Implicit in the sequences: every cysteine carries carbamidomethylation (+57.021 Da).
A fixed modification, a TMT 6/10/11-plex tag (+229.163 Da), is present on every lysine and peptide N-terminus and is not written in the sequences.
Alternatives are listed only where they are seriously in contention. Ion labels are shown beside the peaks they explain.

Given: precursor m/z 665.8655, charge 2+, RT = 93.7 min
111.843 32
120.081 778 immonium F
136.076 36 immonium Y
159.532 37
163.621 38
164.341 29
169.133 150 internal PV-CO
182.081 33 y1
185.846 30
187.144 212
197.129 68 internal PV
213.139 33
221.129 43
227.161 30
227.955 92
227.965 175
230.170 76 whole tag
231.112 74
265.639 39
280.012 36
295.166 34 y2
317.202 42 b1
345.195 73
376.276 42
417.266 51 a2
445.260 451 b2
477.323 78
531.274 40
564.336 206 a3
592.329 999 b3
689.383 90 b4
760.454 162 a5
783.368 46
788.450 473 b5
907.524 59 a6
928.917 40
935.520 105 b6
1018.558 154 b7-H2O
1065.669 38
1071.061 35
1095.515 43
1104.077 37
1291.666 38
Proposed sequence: SQFPVFTIY - very high
Modifications: only the fixed ones | Formula: C63[13C]4H96N11[15N]O16 | Calculated mass: 1329.7172 Da | Precursor error: -0.5 ppm | Matched intensity: 74%

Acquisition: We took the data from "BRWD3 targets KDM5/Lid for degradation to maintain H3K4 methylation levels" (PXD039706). The sample comes from Drosophila melanogaster. Experimental condition: material: embryos; time: 18-24 h after egg laying; extract: anti-HA immunoprecipitation; mixed conditions: BRWD3-HA IP and Oregon-R control IP, 3 replicates each. The protease used was trypsin. Instrument and fragmentation method: Orbitrap Fusion, HCD.